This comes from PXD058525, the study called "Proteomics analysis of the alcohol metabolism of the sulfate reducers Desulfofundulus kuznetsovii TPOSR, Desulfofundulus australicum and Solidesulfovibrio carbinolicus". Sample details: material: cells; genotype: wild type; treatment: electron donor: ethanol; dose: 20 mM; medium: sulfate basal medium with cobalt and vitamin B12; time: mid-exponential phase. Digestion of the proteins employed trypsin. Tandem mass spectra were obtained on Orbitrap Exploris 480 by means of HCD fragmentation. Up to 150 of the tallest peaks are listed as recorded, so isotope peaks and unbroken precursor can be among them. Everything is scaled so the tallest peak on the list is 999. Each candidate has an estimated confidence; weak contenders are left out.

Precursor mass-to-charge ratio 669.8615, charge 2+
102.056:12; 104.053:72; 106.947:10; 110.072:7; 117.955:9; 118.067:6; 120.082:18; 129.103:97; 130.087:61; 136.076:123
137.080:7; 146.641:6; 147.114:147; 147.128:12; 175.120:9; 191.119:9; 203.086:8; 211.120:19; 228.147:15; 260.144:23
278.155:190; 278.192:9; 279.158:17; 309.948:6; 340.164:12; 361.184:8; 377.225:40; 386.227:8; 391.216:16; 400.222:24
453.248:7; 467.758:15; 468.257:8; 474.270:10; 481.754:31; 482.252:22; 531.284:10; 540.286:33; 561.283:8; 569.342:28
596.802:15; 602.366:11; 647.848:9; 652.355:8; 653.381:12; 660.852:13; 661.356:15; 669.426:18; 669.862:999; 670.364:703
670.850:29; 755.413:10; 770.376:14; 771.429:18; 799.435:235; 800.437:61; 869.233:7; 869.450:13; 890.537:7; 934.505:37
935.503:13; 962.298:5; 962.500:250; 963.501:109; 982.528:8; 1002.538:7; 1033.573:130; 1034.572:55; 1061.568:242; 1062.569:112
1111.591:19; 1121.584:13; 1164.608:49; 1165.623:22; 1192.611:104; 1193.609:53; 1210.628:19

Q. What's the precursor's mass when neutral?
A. That works out to 1337.708 Da: (m/z − 1.00728) × 2.

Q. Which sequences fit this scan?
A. ARELVTEYVMK (99%)

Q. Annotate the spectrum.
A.
102.056 imm(E)
104.053 imm(M)
129.103 y1-18
130.087 y1-17
136.076 imm(Y)
137.080 imm(Y) iso1
147.114 y1
211.120 b2-17
228.147 b2
260.144 y2-18
278.155 y2
279.158 y2 iso1
340.164 b3-17
377.225 y3
391.216 b7-18^2+
400.222 b7^2+
453.248 b4-17
481.754 b8^2+
482.252 b8^2+ iso1
531.284 b9^2+
540.286 y4
569.342 b5
596.802 b10^2+
660.852 prec-18^2+
661.356 prec-17^2+
669.862 prec^2+
670.364 prec^2+ iso1
770.376 y6
799.435 b7
800.437 b7 iso1
869.450 y7
934.505 a8
935.503 a8 iso1
962.500 b8
963.501 b8 iso1
982.528 y8
1033.573 a9
1034.572 a9 iso1
1061.568 b9
1062.569 b9 iso1
1111.591 y9
1164.608 a10
1192.611 b10
1193.609 b10 iso1

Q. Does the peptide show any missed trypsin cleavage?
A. Number missed: 1, directly after R2.

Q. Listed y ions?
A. y1, y2, y3, y4, y6, y7, y8 and y9.

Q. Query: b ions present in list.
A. b2, b5, b7, b8, b9 and b10.